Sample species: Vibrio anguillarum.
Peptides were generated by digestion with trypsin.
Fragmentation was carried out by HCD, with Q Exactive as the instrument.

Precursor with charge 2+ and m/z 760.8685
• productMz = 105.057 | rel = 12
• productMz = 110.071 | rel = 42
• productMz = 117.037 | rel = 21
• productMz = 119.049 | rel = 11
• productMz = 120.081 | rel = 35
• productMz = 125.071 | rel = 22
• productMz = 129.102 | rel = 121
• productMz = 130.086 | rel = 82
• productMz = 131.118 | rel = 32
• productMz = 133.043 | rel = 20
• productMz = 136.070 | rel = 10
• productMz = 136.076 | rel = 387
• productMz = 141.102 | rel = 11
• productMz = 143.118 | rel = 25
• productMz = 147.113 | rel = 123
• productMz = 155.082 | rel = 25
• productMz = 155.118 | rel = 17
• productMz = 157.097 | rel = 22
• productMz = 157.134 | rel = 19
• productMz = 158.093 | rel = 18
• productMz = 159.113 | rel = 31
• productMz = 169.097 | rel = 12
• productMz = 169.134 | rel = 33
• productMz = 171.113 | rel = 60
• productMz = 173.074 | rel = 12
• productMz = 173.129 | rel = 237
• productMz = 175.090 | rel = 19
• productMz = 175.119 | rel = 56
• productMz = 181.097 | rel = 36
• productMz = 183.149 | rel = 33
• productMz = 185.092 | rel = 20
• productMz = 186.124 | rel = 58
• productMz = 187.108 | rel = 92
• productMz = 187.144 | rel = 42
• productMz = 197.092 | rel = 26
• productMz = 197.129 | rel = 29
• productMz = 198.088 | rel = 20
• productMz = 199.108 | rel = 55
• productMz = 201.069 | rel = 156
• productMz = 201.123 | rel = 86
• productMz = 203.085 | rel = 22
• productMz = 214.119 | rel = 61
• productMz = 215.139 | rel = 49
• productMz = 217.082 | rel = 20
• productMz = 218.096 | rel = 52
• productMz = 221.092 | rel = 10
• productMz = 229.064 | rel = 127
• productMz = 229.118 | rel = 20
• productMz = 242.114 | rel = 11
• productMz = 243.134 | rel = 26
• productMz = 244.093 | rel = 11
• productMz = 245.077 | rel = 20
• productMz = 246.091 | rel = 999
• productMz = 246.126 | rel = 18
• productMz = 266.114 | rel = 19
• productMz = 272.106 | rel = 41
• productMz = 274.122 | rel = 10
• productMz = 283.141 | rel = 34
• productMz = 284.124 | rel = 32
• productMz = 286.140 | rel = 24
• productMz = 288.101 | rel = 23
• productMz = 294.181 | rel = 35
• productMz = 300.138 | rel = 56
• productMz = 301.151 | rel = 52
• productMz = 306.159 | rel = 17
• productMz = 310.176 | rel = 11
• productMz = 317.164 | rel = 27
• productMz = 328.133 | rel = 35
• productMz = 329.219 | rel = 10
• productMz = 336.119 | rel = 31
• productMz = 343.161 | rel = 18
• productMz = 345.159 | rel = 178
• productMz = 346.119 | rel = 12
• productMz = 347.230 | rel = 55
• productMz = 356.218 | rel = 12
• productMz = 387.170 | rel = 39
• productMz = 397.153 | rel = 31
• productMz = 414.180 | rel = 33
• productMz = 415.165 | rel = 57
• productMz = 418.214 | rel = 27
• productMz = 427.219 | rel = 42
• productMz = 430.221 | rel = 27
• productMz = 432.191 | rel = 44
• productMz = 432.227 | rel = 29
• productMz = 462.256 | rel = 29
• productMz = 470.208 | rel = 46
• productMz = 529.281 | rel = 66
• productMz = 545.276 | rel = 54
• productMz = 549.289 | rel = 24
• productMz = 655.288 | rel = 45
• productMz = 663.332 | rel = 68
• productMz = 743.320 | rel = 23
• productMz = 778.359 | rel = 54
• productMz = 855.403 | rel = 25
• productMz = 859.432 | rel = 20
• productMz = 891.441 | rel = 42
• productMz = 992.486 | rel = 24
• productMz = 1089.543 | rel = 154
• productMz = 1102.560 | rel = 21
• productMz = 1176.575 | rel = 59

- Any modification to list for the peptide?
  No, none to report.

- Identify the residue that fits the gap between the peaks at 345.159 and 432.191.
  The gap comes to 87.032. The residue that fits is serine (S), residue mass 87.032.

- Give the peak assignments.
  y1 147.113
y3 347.230
y4 462.256
y5 549.289
y6 663.332
y7 778.359
y8 891.441
y9 992.486
y10 1089.543
y10++ 545.276
y11 1176.575
b2 246.091
b3 345.159
b4 432.191
y1-H2O 129.102
y1-NH3 130.086
y3-H2O 329.219
b2-NH3 229.064
b3-NH3 328.133
b4-H2O 414.180
b4-NH3 415.165
a2 218.096
a3 317.164
internal-SP-CO 157.097
internal-VS-CO 159.113
internal-VS-H2O 169.097
internal-PT-CO 171.113
internal-SI-CO 173.129
internal-PT-H2O 181.097
internal-SP 185.092
internal-NV-CO 186.124
internal-VS 187.108
internal-TL-CO 187.144
internal-TL-H2O 197.129
internal-PT 199.108
internal-SI 201.123
internal-NV 214.119
internal-TL 215.139
internal-LD 229.118
internal-NVS-H2O 283.141
internal-SPT 286.140
internal-NVS 301.151
internal-LDN 343.161
internal-PTLD 427.219

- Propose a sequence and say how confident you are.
  MNVSPTLDNSDSIK
Probability: 99%

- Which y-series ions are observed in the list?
  y1, y3, y4, y5, y6, y7, y8, y9, y10 and y11.

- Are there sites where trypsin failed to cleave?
  Zero.